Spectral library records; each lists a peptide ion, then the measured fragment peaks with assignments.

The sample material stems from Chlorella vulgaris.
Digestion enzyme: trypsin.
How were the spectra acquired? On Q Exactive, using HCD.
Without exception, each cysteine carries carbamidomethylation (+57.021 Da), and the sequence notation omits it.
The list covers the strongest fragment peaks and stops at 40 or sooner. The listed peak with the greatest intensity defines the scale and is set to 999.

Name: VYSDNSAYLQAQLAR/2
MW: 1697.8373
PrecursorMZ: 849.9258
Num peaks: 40
101.071 92 Q immonium
110.071 110
120.081 366
129.102 380
130.086 90
136.076 999 Y immonium
147.113 198
175.118 414 y1
202.082 86 internal NS
235.144 563 a2
235.165 81
244.165 102
246.156 96 y2
251.067 88
251.102 77 internal YS
254.150 129
263.138 269 b2
282.144 112
317.109 107 internal SDN
332.161 101 b3-H2O
339.166 332
558.334 231 y5
573.255 108
644.286 85
686.401 414 y6
687.396 203
724.311 81
725.302 110
799.486 583 y7
800.477 271
919.433 85
962.541 636 y8
963.529 277
1033.572 298 y9
1120.598 283 y10
1226.662 94
1234.649 106 y11
1349.670 190 y12
1436.674 310 b13-NH3
1597.732 84
How sure: very strong

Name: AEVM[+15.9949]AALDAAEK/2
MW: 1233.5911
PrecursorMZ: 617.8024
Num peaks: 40
101.071 249
102.055 300 E immonium
110.071 192
115.087 202
120.081 279
127.087 125
129.066 145
129.102 999 y1-H2O
130.086 218 y1-NH3
136.076 205
141.102 231
143.118 143
147.113 445 y1
155.081 149
158.092 114
159.092 188
166.087 190
169.097 303
173.092 274 a2
175.119 311
183.112 112
201.086 451 b2
201.123 135
211.143 114
214.118 124
216.097 154
240.133 209
258.145 217 y2-H2O
300.156 141 b3
418.227 113 y4
457.251 353
533.256 116 y5
646.341 116 y6
669.363 136
717.379 229 y7
781.341 136
788.411 297 y8
832.422 116
914.453 148
935.442 126 y9
How sure: very strong

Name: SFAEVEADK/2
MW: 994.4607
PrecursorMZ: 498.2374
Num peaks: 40
101.071 147
102.055 188 E immonium
110.071 110
120.081 447 F immonium
129.066 91
129.102 682 y1-H2O
130.086 242 y1-NH3
136.076 185
138.055 228
147.113 357 y1
155.081 109
155.117 89
159.076 92 internal AD-CO
162.091 89
173.129 88
175.119 254
183.113 132
184.073 93
187.072 100 internal AD
187.144 108
189.087 103
197.128 81
201.086 110 internal AE
201.124 125 internal EV-CO
207.113 999 a2
215.139 138
217.081 106
218.150 166
219.080 116
226.118 125
229.117 128 internal EV
235.108 171 b2
262.139 89 y2
282.144 114
333.176 123 y3
462.218 109 y4
561.289 133 y5
690.332 108 y6
715.391 86
761.368 372 y7
How sure: very strong